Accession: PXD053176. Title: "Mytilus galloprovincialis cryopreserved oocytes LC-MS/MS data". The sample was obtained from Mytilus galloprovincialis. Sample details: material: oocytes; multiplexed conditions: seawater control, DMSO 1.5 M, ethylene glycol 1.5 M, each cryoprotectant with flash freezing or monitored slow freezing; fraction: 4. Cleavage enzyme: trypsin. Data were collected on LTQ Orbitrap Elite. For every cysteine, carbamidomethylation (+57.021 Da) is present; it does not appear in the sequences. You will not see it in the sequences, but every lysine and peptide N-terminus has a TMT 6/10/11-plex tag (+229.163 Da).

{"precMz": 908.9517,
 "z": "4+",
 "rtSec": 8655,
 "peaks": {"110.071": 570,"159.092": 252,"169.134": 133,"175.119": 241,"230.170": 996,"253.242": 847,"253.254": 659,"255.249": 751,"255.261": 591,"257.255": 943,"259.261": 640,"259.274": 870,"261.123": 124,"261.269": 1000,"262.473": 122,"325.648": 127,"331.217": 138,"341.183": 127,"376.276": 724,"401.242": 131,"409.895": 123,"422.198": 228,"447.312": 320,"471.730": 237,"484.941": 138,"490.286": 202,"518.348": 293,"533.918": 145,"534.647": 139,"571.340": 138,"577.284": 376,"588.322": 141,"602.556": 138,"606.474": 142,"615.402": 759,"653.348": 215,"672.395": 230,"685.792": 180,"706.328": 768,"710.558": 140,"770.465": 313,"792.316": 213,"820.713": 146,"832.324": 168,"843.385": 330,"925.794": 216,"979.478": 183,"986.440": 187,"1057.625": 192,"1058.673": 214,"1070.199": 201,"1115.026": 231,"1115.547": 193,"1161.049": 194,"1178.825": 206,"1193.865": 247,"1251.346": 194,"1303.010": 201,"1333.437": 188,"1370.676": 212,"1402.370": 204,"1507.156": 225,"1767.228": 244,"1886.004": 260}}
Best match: TMDEHVIELPDTRSCDVILAMDCSPAAK (0.90)
Monoisotopic mass: 3631.7760 Da | Matched intensity: 28% | Species: Mytilus galloprovincialis | Stretches of unproven order: M2-D3, I7-S24
Ions assigned: 110.071 [imm H], 230.170 [intact tag], 331.217 [b1], 376.276 [y1], 422.198 [b5++], 447.312 [y2], 471.730 [b6++], 518.348 [y3], 577.284 [b3], 615.402 [y4], 706.328 [b4], 843.385 [b5]